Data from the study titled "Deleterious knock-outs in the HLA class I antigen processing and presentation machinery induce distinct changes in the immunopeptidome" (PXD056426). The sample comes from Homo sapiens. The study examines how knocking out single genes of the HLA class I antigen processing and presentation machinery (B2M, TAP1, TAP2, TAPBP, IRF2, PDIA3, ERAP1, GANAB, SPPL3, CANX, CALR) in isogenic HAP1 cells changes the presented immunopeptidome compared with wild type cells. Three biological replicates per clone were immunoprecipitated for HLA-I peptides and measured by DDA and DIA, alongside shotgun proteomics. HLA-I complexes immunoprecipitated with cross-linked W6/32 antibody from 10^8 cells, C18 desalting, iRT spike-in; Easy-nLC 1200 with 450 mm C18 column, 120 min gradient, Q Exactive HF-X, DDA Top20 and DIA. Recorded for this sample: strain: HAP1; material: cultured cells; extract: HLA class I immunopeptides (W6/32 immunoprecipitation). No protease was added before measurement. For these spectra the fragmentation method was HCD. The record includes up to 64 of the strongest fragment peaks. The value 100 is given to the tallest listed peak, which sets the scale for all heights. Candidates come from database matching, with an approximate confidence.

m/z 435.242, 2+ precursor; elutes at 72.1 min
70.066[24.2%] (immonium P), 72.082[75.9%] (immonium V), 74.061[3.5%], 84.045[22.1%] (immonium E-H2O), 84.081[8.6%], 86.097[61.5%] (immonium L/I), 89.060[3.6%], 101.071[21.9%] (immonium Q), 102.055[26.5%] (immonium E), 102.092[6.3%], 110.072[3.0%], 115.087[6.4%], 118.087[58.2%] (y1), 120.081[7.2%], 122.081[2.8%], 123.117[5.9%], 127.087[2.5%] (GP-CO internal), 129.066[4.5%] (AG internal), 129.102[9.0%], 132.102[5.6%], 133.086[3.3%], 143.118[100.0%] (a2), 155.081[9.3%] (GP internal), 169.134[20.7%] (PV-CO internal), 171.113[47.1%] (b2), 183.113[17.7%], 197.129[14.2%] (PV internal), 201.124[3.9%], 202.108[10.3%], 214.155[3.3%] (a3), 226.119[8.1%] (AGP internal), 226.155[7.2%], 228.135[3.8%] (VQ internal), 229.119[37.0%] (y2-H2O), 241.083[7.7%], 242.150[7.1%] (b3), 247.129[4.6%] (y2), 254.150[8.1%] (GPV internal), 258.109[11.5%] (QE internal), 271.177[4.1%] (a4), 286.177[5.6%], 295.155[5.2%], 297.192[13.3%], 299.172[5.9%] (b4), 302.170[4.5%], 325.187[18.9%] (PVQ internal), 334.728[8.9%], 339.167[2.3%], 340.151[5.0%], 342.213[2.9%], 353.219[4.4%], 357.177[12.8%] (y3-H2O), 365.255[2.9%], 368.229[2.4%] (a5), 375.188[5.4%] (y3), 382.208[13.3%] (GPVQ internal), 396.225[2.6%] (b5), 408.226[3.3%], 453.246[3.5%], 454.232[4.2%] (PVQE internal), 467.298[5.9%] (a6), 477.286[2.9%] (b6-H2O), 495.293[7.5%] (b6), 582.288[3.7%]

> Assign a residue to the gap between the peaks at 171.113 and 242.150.
That is a gap of 71.037, so it matches alanine (A) (residue mass 71.037).

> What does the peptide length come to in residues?
It has 9 residues.

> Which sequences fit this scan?
GLAGPVQEV [0.99]

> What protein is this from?
Nucleolar pre-ribosomal-associated protein 1 (URB1, O60287), residues 2161 to 2169.

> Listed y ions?
y1, y2 and y3.

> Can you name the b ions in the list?
b2, b3, b4, b5 and b6.